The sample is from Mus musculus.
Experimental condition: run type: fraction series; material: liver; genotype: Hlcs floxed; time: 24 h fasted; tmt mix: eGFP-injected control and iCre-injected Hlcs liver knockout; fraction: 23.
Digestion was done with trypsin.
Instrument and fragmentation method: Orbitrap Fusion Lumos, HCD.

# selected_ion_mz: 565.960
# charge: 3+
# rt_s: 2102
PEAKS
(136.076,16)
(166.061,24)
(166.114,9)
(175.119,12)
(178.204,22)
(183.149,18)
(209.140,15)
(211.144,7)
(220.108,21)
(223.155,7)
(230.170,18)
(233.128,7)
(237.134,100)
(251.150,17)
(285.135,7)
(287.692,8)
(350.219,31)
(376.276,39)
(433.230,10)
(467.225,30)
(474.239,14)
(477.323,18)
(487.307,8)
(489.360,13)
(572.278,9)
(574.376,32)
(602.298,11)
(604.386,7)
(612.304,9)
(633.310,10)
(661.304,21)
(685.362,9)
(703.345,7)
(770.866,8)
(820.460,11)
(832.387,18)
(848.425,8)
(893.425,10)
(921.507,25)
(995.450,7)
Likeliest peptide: GGNRFEPYSNPTK(tmt)
Estimated confidence: 75%
Precursor neutral mass: 1694.858 Da
Ions assigned: [(376.276, "y1"), (477.323, "y2"), (574.376, "y3"), (287.692, "y3 2+"), (661.304, "b6"), (633.310, "a6"), (136.076, "imm(Y)"), (230.170, "cleaved tag")]